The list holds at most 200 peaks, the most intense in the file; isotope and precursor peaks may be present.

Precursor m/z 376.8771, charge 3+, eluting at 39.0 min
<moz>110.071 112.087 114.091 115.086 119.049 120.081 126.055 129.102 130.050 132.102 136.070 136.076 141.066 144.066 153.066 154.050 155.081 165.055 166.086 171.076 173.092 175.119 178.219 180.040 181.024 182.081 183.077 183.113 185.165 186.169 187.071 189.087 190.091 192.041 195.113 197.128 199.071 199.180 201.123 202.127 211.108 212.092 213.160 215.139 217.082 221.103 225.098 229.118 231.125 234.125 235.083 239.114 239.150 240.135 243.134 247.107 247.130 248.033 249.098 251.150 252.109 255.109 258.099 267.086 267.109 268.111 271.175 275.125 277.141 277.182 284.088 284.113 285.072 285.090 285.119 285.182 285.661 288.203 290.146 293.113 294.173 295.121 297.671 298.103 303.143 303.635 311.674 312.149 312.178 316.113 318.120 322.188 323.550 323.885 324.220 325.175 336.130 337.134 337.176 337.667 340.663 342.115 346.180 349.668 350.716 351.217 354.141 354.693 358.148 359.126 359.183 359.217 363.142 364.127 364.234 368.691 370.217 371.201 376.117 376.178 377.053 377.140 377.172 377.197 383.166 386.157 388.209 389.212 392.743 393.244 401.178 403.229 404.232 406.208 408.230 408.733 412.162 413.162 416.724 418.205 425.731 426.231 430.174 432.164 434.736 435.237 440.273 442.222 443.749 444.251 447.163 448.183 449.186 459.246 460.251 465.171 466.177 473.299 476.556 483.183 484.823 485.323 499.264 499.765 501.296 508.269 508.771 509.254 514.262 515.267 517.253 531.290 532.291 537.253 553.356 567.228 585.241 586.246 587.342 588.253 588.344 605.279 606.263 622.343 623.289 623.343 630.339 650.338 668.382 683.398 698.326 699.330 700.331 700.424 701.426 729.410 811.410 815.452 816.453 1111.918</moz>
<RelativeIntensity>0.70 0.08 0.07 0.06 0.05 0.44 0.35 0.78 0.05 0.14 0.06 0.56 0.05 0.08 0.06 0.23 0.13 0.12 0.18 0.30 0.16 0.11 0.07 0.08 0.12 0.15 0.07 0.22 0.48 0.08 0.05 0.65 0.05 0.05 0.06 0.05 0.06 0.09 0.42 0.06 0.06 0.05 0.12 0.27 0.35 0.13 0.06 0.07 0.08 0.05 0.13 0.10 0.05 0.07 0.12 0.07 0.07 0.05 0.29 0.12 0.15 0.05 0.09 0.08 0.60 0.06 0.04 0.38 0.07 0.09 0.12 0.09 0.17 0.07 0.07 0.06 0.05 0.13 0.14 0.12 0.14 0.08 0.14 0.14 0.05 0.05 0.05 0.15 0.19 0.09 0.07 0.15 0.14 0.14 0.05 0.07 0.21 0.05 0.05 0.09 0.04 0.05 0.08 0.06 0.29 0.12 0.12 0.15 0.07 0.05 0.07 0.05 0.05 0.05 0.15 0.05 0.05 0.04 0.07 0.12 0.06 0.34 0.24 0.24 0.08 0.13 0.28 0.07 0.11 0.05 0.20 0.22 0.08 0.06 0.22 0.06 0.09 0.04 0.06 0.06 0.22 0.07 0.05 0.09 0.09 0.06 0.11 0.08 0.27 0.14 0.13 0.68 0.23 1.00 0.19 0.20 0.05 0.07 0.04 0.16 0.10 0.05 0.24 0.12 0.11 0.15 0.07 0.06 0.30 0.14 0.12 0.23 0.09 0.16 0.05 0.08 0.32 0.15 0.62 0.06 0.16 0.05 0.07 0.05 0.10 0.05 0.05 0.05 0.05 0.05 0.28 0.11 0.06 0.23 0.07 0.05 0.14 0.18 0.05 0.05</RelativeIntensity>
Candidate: LEADLKHRF [confident, 99%]
Molecular formula: C51H81N15O14; Calculated monoisotopic mass: 1127.6087 Da; Error: +0.6 ppm; Protein: Cytosolic phospholipase A2 gamma (PLA2G4C, Q9UP65); Taxon: Homo sapiens; Order not shown by the fragments: none
Interpreted peaks: [(110.071, "immonium H"), (112.087, "immonium R-NH3"), (120.081, "immonium F"), (166.086, "y1"), (215.139, "a2"), (243.134, "b2"), (285.661, "y4-NH3^2+"), (294.173, "y4^2+"), (298.103, "internal EAD-H2O"), (316.113, "internal EAD"), (322.188, "y2"), (350.716, "y5^2+"), (351.217, "y5^2+ iso1"), (371.201, "prec-NH3^3+"), (408.230, "y6^2+"), (408.733, "y6^2+ iso1"), (442.222, "y3-NH3"), (443.749, "y7^2+"), (444.251, "y7^2+ iso1"), (459.246, "y3"), (460.251, "y3 iso1"), (499.264, "y8-H2O^2+"), (499.765, "y8-H2O^2+ iso1"), (508.269, "y8^2+"), (508.771, "y8^2+ iso1"), (587.342, "y4"), (588.344, "y4 iso1"), (683.398, "y5-NH3"), (700.424, "y5"), (701.426, "y5 iso1"), (815.452, "y6"), (816.453, "y6 iso1")]

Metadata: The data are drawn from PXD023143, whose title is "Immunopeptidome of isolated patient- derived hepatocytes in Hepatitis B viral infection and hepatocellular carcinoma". Sample origin: Homo sapiens. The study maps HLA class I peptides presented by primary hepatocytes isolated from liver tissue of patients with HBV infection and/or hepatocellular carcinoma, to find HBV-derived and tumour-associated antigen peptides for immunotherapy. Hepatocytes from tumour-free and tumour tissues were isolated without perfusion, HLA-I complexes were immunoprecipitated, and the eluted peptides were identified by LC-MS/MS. Conditions of this sample: extract: HLA-I bound peptides (immunoprecipitation). Undigested sample; no protease applied. Spectra were acquired by HCD fragmentation; the instrument was Orbitrap Fusion Lumos.